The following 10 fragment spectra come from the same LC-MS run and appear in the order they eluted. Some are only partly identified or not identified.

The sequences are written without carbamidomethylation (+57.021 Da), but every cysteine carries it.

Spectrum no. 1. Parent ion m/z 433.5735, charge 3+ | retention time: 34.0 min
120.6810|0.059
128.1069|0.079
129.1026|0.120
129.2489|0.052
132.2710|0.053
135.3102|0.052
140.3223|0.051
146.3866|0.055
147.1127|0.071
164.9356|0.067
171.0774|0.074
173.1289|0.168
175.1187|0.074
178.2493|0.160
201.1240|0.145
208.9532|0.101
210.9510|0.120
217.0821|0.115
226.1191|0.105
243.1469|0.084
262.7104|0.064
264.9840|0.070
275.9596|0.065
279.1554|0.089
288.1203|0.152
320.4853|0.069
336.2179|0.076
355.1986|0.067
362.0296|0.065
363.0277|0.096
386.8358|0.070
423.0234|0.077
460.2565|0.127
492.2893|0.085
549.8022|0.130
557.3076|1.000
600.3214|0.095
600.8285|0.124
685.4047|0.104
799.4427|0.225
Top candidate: VTDALNKPPTSR
ID confidence: 99%
Modifications: none | Share of listed intensity explained: 58% | Source protein: Proteasomal ubiquitin receptor ADRM1 homolog (rpn-13, Q09289) | Order not shown by the fragments: A4-L5, P9-S11
Ion assignments:
| m/z | ion |
|---|---|
| 173.1289 | a2 |
| 175.1187 | y1 |
| 201.1240 | b2 |
| 217.0821 | TD internal |
| 243.1469 | NK internal |
| 279.1554 | y5(2+) |
| 288.1203 | TDA internal |
| 460.2565 | y4 |
| 492.2893 | y9(2+) |
| 549.8022 | y10(2+) |
| 557.3076 | y5 |
| 600.3214 | y11(2+) |
| 600.8285 | y11(2+) 13C |
| 685.4047 | y6 |
| 799.4427 | y7 |

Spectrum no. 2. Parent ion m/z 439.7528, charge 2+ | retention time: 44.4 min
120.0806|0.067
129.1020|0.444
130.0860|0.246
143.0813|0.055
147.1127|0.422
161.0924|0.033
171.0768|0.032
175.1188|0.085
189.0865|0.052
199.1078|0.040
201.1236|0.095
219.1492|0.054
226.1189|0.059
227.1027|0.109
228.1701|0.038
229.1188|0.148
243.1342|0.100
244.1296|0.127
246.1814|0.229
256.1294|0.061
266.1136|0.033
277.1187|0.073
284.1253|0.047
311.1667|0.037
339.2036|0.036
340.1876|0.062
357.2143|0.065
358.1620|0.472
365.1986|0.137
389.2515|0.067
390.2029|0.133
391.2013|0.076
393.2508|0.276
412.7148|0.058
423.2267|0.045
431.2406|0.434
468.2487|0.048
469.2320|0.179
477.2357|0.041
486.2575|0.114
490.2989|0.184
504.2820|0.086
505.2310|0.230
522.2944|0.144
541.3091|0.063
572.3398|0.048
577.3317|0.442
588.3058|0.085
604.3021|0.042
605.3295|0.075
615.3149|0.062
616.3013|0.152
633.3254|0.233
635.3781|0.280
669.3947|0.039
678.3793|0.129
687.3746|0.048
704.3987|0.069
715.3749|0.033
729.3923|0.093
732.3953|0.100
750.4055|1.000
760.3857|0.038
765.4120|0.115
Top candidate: KDLEFVK
ID confidence: 90%
Modifications: none | Share of listed intensity explained: 74% | Order not shown by the fragments: none
Ion assignments:
| m/z | ion |
|---|---|
| 120.0806 | F immonium |
| 129.1020 | y1-H2O |
| 130.0860 | y1-NH3 |
| 147.1127 | y1 |
| 201.1236 | DL-CO internal |
| 226.1189 | b2-H2O |
| 227.1027 | b2-NH3 |
| 228.1701 | y2-H2O |
| 229.1188 | DL internal |
| 243.1342 | LE internal |
| 244.1296 | b2 |
| 246.1814 | y2 |
| 277.1187 | EF internal |
| 339.2036 | b3-H2O |
| 340.1876 | b3-NH3 |
| 357.2143 | b3 |
| 358.1620 | DLE internal |
| 390.2029 | LEF internal |
| 393.2508 | y3 |
| 431.2406 | precursor-NH3(2+) |
| 468.2487 | b4-H2O |
| 469.2320 | b4-NH3 |
| 486.2575 | b4 |
| 504.2820 | y4-H2O |
| 505.2310 | DLEF internal |
| 522.2944 | y4 |
| 605.3295 | a5 |
| 615.3149 | b5-H2O |
| 616.3013 | b5-NH3 |
| 633.3254 | b5 |
| 635.3781 | y5 |
| 704.3987 | a6 |
| 715.3749 | b6-NH3 |
| 732.3953 | b6 |
| 750.4055 | y6 |

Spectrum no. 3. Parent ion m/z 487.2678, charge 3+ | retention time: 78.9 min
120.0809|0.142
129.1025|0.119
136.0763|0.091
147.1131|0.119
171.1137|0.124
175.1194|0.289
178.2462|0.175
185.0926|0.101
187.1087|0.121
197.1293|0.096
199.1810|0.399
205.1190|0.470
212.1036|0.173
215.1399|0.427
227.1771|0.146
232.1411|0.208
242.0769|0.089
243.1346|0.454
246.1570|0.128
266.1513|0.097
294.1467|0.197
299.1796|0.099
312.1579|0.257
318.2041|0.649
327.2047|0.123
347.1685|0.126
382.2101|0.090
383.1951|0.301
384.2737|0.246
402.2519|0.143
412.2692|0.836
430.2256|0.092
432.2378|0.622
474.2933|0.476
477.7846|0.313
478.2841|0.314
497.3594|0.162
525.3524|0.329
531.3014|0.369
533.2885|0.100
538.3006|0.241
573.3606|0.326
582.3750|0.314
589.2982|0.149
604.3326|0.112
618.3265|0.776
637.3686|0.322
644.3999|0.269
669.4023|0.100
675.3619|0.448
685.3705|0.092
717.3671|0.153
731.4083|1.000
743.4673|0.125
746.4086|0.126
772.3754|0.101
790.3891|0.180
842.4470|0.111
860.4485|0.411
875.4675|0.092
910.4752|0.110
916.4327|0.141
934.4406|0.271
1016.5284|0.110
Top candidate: RAAIIGSDGSVWAR isolated at M+1
ID confidence: 99%
Modifications: none | Share of listed intensity explained: 35% | Source protein: Profilin-2 (pfn-2, Q20025) | Order not shown by the fragments: R1-A3
Ion assignments:
| m/z | ion |
|---|---|
| 175.1194 | y1 |
| 246.1570 | y2 |
| 266.1513 | y4(2+) |
| 299.1796 | b3 |
| 384.2737 | a4 |
| 412.2692 | b4 |
| 432.2378 | y3 |
| 497.3594 | a5 |
| 525.3524 | b5 |
| 531.3014 | y4 |
| 582.3750 | b6 |
| 618.3265 | y5 |
| 669.4023 | b7 |
| 675.3619 | y6 |
| 772.3754 | y7-H2O |
| 790.3891 | y7 |
| 910.4752 | b10-H2O |
| 916.4327 | y9-H2O |
| 934.4406 | y9 |

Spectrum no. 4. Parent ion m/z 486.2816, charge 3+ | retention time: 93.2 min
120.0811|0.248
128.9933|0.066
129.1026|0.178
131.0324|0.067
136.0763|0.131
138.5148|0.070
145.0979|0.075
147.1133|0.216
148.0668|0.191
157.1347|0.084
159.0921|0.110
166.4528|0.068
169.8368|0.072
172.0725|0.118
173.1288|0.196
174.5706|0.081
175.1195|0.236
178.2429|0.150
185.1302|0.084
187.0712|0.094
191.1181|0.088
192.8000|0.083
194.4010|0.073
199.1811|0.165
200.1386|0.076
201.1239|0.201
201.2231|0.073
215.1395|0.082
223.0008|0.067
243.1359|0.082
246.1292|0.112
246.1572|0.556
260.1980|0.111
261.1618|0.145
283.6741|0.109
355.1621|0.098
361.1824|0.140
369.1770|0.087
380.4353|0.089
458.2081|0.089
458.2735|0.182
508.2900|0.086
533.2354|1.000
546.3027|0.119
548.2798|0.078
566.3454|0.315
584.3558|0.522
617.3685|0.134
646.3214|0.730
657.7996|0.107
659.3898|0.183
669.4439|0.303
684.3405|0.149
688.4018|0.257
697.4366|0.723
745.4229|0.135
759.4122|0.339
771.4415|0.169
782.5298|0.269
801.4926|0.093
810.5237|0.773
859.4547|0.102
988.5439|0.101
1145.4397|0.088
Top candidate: RLVQSLLIGDDAR isolated at M+1
ID confidence: 99%
Modifications: none | Share of listed intensity explained: 55% | Source protein: Calponin-homology (CH) domain-containing protein (cpt-2, G5ECS9) | Order not shown by the fragments: R1-S5, G9-D10
Ion assignments:
| m/z | ion |
|---|---|
| 173.1288 | SL-CO internal |
| 175.1195 | y1 |
| 187.0712 | DA internal |
| 201.1239 | SL internal |
| 246.1572 | y2 |
| 283.6741 | b5-H2O(2+) |
| 361.1824 | y3 |
| 458.2081 | y4-H2O |
| 533.2354 | y5 |
| 566.3454 | b5-H2O |
| 584.3558 | b5 |
| 646.3214 | y6 |
| 669.4439 | a6 |
| 697.4366 | b6 |
| 759.4122 | y7 |
| 782.5298 | a7 |
| 810.5237 | b7 |

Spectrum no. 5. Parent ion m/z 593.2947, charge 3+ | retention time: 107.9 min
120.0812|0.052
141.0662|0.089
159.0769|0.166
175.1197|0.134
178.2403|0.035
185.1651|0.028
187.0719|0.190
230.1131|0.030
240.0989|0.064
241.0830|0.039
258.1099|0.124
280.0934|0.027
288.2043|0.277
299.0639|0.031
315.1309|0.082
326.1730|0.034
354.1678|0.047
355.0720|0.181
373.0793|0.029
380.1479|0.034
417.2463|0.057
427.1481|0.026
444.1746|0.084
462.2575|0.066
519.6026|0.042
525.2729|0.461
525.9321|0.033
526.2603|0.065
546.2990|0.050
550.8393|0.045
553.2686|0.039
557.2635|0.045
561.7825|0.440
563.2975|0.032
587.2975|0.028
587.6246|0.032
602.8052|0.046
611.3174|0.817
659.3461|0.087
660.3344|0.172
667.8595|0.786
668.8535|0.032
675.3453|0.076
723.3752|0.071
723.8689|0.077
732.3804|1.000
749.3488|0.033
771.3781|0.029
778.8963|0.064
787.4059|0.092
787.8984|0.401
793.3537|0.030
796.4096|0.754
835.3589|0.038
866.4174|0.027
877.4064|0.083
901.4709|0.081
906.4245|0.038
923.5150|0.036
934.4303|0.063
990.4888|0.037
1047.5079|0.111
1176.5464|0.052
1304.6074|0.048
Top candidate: unknown

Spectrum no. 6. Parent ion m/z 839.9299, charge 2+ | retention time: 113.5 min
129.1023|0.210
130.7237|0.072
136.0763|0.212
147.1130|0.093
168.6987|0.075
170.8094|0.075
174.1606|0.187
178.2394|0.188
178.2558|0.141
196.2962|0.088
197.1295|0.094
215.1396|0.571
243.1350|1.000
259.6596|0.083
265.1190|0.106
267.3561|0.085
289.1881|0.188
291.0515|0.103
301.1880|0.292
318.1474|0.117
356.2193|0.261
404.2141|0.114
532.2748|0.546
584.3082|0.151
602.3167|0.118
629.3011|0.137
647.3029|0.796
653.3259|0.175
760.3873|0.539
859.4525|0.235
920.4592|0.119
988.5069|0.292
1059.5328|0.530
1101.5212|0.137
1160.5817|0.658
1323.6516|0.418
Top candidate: ELIYTAEVLN[+0.9840]GADAAK
ID confidence: 99%
Modifications: deamidation on N10 | Share of listed intensity explained: 77% | Source protein: Enoyl-CoA hydratase, mitochondrial (ech-5, O45106) | Order not shown by the fragments: E1-L2, G11-A12
Ion assignments:
| m/z | ion |
|---|---|
| 129.1023 | y1-H2O |
| 136.0763 | Y immonium |
| 147.1130 | y1 |
| 215.1396 | a2 |
| 243.1350 | b2 |
| 265.1190 | YT internal |
| 289.1881 | y3 |
| 356.2193 | b3 |
| 404.2141 | y4 |
| 532.2748 | y6 |
| 602.3167 | b5-H2O |
| 647.3029 | y7 |
| 653.3259 | y13-H2O(2+) |
| 760.3873 | y8 |
| 859.4525 | y9 |
| 988.5069 | y10 |
| 1059.5328 | y11 |
| 1160.5817 | y12 |
| 1323.6516 | y13 |

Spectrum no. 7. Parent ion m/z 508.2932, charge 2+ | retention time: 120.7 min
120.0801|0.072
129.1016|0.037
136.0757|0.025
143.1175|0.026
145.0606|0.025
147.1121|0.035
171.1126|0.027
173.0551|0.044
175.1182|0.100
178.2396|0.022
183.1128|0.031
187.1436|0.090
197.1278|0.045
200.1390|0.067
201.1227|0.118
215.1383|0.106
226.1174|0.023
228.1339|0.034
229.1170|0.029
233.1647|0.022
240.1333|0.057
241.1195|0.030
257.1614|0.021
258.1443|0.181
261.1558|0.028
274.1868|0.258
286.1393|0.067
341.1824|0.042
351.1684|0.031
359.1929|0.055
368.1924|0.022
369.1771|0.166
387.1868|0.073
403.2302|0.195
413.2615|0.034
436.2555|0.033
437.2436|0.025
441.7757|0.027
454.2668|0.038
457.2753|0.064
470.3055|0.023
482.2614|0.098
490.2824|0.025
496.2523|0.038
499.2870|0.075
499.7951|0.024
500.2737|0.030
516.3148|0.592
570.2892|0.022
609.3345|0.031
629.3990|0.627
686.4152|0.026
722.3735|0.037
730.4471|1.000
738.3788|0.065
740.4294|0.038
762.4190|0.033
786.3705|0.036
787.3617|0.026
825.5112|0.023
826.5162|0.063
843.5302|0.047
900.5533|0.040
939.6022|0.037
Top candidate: N[+0.9840]GLTLIEVR
ID confidence: 99%
Modifications: deamidation on N1 | Share of listed intensity explained: 77% | Source protein: Probable succinyl-CoA:3-ketoacid coenzyme A transferase, mitochondrial (C05C10.3, Q09450) | Order not shown by the fragments: none
Ion assignments:
| m/z | ion |
|---|---|
| 143.1175 | GL-CO internal |
| 145.0606 | a2 |
| 171.1126 | GL internal |
| 173.0551 | b2 |
| 175.1182 | y1 |
| 187.1436 | LT-CO internal |
| 197.1278 | LT-H2O internal |
| 201.1227 | EV-CO internal |
| 215.1383 | LT internal |
| 229.1170 | EV internal |
| 257.1614 | y2-NH3 |
| 258.1443 | a3 |
| 274.1868 | y2 |
| 286.1393 | b3 |
| 359.1929 | a4 |
| 369.1771 | b4-H2O |
| 387.1868 | b4 |
| 403.2302 | y3 |
| 413.2615 | y7-H2O(2+) |
| 441.7757 | y8-H2O(2+) |
| 482.2614 | b5-H2O |
| 499.2870 | precursor-H2O(2+) |
| 500.2737 | b5 |
| 516.3148 | y4 |
| 629.3990 | y5 |
| 730.4471 | y6 |
| 825.5112 | y7-H2O |
| 843.5302 | y7 |
| 900.5533 | y8 |

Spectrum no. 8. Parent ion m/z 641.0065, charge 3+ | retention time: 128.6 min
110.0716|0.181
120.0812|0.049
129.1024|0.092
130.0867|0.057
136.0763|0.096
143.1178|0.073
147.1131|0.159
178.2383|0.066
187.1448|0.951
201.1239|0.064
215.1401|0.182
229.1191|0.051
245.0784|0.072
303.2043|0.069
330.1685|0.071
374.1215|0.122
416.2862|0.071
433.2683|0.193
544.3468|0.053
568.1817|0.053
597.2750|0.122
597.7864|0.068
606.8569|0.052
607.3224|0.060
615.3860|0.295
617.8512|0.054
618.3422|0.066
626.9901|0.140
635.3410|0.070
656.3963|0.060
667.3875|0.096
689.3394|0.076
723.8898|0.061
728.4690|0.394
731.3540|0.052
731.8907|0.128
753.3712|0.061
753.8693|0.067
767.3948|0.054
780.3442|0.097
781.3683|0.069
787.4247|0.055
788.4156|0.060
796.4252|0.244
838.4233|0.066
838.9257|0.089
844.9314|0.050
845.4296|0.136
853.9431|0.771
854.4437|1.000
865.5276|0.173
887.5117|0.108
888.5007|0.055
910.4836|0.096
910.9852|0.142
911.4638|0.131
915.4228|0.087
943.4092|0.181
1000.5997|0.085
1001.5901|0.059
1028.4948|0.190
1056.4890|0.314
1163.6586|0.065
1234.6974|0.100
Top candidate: TLDEEVAYLHLAQLGVK, carrying a sodium ion in place of a proton (+21.982 Da) at an undetermined site
ID confidence: 90%
Source protein: Adenosylhomocysteinase (ahcy-1, P27604)
Ion assignments:
| m/z | ion |
|---|---|
| 110.0716 | H immonium |
| 129.1024 | y1-H2O |
| 130.0867 | y1-NH3 |
| 136.0763 | Y immonium |
| 147.1131 | y1 |
| 187.1448 | a2 |
| 201.1239 | LD-CO internal |
| 215.1401 | b2 |
| 229.1191 | LD internal |
| 245.0784 | DE internal |
| 303.2043 | y3 |
| 330.1685 | b3 |
| 416.2862 | y4 |
| 433.2683 | y8(2+) |
| 544.3468 | y5 |
| 597.2750 | b10(2+) |
| 606.8569 | y11(2+) |
| 607.3224 | y16(3+) |
| 615.3860 | y6 |
| 635.3410 | precursor-NH3(3+) |
| 656.3963 | y12(2+) |
| 689.3394 | b12(2+) |
| 728.4690 | y7 |
| 753.3712 | b13(2+) |
| 753.8693 | b13(2+) 13C |
| 780.3442 | b7 |
| 787.4247 | y14-H2O(2+) |
| 796.4252 | y14(2+) |
| 838.4233 | b15(2+) |
| 838.9257 | b15(2+) 13C |
| 844.9314 | y15-H2O(2+) |
| 845.4296 | y15-NH3(2+) |
| 853.9431 | y15(2+) |
| 854.4437 | y15(2+) 13C |
| 865.5276 | y8 |
| 910.4836 | y16(2+) |
| 910.9852 | y16(2+) 13C |
| 943.4092 | b8 |
| 1028.4948 | a9 |
| 1056.4890 | b9 |

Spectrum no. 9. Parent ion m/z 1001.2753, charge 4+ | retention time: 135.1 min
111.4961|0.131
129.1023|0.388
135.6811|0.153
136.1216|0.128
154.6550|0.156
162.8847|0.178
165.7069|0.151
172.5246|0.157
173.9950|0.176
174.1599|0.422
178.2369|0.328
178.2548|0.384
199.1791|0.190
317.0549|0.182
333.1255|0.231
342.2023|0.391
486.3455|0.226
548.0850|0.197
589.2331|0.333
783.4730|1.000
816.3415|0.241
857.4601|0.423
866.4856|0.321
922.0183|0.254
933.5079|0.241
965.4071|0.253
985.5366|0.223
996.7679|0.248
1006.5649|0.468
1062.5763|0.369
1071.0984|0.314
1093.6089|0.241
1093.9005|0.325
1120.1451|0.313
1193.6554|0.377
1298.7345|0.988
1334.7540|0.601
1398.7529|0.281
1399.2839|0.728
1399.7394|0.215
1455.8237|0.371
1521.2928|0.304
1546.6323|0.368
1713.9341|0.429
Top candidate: TTANM[+15.9949]AVQEEIEAPLFVQGLKPYEVEQGKPAELVVR isolated at M+2
ID confidence: 60%
Ion assignments:
| m/z | ion |
|---|---|
| 333.1255 | ANM[+15.9949] internal |
| 342.2023 | ELV internal |
| 486.3455 | y4 |
| 589.2331 | b6-NH3 |
| 783.4730 | y7 |
| 816.3415 | b8-NH3 |
| 857.4601 | y15(2+) |
| 1006.5649 | y18(2+) |
| 1120.1451 | y20(2+) |
| 1193.6554 | y21(2+) |
| 1298.7345 | y23(2+) |
| 1398.7529 | y25(2+) |
| 1713.9341 | y15 |

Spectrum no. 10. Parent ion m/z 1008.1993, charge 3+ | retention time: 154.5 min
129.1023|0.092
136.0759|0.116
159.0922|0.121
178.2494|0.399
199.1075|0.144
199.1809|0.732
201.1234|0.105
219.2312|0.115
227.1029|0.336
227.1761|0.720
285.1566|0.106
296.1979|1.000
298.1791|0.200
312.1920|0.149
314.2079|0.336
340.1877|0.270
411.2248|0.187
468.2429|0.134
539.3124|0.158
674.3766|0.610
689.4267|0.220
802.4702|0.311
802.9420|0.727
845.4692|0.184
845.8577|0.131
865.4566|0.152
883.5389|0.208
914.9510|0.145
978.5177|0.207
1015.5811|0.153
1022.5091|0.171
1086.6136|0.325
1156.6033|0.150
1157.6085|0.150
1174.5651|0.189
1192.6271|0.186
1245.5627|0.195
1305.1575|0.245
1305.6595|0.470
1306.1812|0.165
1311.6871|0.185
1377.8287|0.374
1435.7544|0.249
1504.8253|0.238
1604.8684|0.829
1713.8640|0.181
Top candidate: IISVPEIAGVSELYDWYANVKPTTEVK isolated at M+1
ID confidence: 90%
Modifications: none | Share of listed intensity explained: 56% | Source protein: Probable replication factor A 73 kDa subunit (rpa-1, Q19537) | Order not shown by the fragments: P5-L13, Y14-D15, W16-Y17, N19-V20, P22-K27
Ion assignments:
| m/z | ion |
|---|---|
| 129.1023 | y1-H2O |
| 136.0759 | Y immonium |
| 159.0922 | W immonium |
| 199.1075 | PT internal |
| 199.1809 | a2 |
| 201.1234 | IS internal |
| 227.1029 | PE internal |
| 227.1761 | b2 |
| 285.1566 | ANV internal |
| 296.1979 | b3-H2O |
| 314.2079 | b3 |
| 340.1877 | PEI internal |
| 411.2248 | PEIA internal |
| 468.2429 | PEIAG internal |
| 674.3766 | y6 |
| 802.4702 | y7 |
| 883.5389 | y8-H2O |
| 1015.5811 | y9 |
| 1086.6136 | y10 |
| 1305.1575 | y23(2+) |
| 1305.6595 | y23(2+) 13C |
| 1435.7544 | y12 |
| 1713.8640 | y14 |

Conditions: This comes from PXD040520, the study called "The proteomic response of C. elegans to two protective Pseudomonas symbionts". The biological material was derived from Caenorhabditis elegans. The study asks how two protective Pseudomonas isolates from the natural C. elegans microbiota change the host proteome. Wild-type worms were raised on peptone-free medium plates with lawns of P. lurida MYb11, P. fluorescens MYb115 or the control E. coli OP50, and were harvested as young adults, with four biological replicates per diet. The proteins were cleaved with trypsin. Recorded with HCD fragmentation (instrument: Orbitrap Fusion Lumos).